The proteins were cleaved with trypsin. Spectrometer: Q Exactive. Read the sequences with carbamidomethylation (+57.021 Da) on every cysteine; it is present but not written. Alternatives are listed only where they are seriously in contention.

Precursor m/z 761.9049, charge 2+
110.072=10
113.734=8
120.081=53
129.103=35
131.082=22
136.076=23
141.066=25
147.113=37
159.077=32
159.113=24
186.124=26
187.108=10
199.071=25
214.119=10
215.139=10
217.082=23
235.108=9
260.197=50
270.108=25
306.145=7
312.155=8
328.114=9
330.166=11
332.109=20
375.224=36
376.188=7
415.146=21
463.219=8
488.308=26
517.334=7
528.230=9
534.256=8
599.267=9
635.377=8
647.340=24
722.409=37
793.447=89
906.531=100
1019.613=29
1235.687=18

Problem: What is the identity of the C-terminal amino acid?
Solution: Lysine (K).

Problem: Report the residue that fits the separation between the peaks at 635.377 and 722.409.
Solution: With a residue mass of 87.032, serine (S) matches the gap of 87.032.

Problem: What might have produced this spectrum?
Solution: ASEDTLIASFLDLK
Confidence in the match: 99%

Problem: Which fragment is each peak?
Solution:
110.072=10 [?]
113.734=8 [?]
120.081=53 [immonium F]
129.103=35 [y1-H2O]
131.082=22 [a2]
136.076=23 [?]
141.066=25 [b2-H2O]
147.113=37 [y1]
159.077=32 [b2]
159.113=24 [?]
186.124=26 [?]
187.108=10 [?]
199.071=25 [internal-SE-H2O]
214.119=10 [?]
215.139=10 [internal-TL]
217.082=23 [internal-SE]
235.108=9 [internal-SF]
260.197=50 [y2]
270.108=25 [b3-H2O]
306.145=7 [internal-ASF]
312.155=8 [internal-DTL-H2O]
328.114=9 [?]
330.166=11 [internal-DTL]
332.109=20 [internal-SED]
375.224=36 [y3]
376.188=7 [internal-FLD]
415.146=21 [?]
463.219=8 [internal-SFLD]
488.308=26 [y4]
517.334=7 [?]
528.230=9 [?]
534.256=8 [?]
599.267=9 [b6-H2O]
635.377=8 [y5]
647.340=24 [?]
722.409=37 [y6]
793.447=89 [y7]
906.531=100 [y8]
1019.613=29 [y9]
1235.687=18 [y11]

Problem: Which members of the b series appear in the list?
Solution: b2.

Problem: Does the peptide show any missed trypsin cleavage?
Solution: Missed cleavages: none.

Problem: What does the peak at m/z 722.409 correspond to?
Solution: m/z 722.409 is identified as y6, representing the last 6 residues (SFLDLK), charge 1+.